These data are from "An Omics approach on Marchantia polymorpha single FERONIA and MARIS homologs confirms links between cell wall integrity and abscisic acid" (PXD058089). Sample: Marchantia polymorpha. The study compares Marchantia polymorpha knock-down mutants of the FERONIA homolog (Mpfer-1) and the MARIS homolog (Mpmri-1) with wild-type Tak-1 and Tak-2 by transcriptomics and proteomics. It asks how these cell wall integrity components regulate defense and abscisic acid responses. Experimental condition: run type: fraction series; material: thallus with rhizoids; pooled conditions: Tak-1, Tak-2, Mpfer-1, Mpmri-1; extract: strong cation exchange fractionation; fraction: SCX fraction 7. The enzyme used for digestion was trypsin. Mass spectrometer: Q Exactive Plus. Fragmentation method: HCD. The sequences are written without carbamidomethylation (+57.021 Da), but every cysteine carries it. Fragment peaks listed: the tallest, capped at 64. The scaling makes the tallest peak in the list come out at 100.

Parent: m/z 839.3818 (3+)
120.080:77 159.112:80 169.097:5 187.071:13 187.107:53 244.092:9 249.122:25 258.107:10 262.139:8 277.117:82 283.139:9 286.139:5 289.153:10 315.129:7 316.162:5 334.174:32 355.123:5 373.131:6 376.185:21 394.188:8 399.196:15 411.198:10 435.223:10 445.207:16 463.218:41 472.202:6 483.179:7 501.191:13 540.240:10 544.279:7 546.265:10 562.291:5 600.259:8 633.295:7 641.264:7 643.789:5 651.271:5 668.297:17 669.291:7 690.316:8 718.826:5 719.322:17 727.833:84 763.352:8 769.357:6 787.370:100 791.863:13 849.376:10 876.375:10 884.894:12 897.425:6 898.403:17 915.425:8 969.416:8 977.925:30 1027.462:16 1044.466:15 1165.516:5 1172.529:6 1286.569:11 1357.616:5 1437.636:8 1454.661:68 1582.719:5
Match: SVFEVGEADGAPANQEQPGSFHDK
Assignment confidence: 99%
Chemical formula: C108H158N30O40 | Theoretical neutral mass: 2515.1252 Da | Mass error: -0.6 ppm | Explained intensity: 94% | Bonds covered: 20 of 23 | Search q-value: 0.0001 | Residues whose order the peaks leave open: S1-V2, G6-E7, D23-K24
Peak annotations: 787.370 = y7; 727.833 = y13^2; 277.117 = internal FE; 159.112 = a2; 120.080 = imm. F; 1454.661 = y13; 187.107 = b2; 463.218 = b4; 334.174 = b3; 977.925 = y19^2; 249.122 = internal FE-28; 376.185 = internal VFE; 668.297 = internal PANQEQ; 719.322 = y13-17^2; 898.403 = y8-17; 1027.462 = y20^2; 445.207 = b4-18; 399.196 = y3; 1044.466 = y9; 791.863 = y15^2; 187.071 = internal GE; 884.894 = y17^2; 1286.569 = y11; 411.198 = internal PANQ; 435.223 = a4; 258.107 = internal QE; 540.240 = internal PANQE; 849.376 = y16^2; 876.375 = y17-17^2; 546.265 = y4; 283.139 = internal PAN; 244.092 = internal ADG; 915.425 = y8; 262.139 = y2; 969.416 = y19-17^2; 1437.636 = y13-17; 690.316 = y6; 394.188 = y7^2; 763.352 = y14^2; 641.264 = internal PGSFHD; 315.129 = internal ADGA; 633.295 = y5; 544.279 = b5-18; 373.131 = internal GEAD; 769.357 = y7-18; 1172.529 = y10; 897.425 = y8-18; 643.789 = y11^2; 286.139 = internal EVG; 1357.616 = y12; 1582.719 = y15; 316.162 = b3-18; 718.826 = y13-18^2; 1165.516 = y22^2; 169.097 = b2-18